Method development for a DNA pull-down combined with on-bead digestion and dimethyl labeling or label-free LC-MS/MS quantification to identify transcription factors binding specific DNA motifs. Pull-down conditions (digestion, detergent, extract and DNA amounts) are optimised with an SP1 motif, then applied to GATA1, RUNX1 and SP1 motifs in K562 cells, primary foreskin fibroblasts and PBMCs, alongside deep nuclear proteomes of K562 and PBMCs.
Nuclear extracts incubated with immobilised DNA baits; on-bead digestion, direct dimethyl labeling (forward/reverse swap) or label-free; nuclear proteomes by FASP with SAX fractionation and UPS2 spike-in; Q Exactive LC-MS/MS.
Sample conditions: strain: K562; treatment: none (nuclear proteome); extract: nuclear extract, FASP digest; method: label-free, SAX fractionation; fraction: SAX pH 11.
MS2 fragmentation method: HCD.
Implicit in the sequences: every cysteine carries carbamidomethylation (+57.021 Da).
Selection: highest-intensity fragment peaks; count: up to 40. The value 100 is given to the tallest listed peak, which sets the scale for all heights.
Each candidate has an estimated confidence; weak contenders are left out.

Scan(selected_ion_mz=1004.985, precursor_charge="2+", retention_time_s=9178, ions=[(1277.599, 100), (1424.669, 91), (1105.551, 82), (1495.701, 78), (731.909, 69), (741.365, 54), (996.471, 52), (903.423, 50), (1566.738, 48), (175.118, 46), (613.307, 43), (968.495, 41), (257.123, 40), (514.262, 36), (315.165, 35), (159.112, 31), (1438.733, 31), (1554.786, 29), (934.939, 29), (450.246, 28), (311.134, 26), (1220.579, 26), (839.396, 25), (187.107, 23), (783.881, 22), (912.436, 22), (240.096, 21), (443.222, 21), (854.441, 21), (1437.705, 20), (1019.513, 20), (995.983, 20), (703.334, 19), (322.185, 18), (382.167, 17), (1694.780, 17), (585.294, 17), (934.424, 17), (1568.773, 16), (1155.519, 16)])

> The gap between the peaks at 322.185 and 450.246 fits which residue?
Delta = 128.061; match: glutamine (Q) (residue mass 128.059).

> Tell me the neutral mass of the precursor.
The neutral mass is 2007.955 Da, from (m/z − 1.00728) × 2.

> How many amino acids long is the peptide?
17 residues in total.

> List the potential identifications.
SVQQAAFGDHNIQYQFR (firm, 99%)

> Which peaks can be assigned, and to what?
ion	m/z
y1	175.118
y2	322.185
y3	450.246
y4	613.307
y5	741.365
y6	854.441
y7	968.495
y8	1105.551
y9	1220.579
y10	1277.599
y11	1424.669
y12	1495.701
y13	1566.738
y13²⁺	783.881
y14	1694.780
b2	187.107
b3	315.165
b4	443.222
b5	514.262
b6	585.294
b11	1155.519
y14-NH3²⁺	839.396
y15-NH3²⁺	903.423
a2	159.112
precursor-H2O²⁺	995.983
precursor-NH3²⁺	996.471
internal QQ	257.123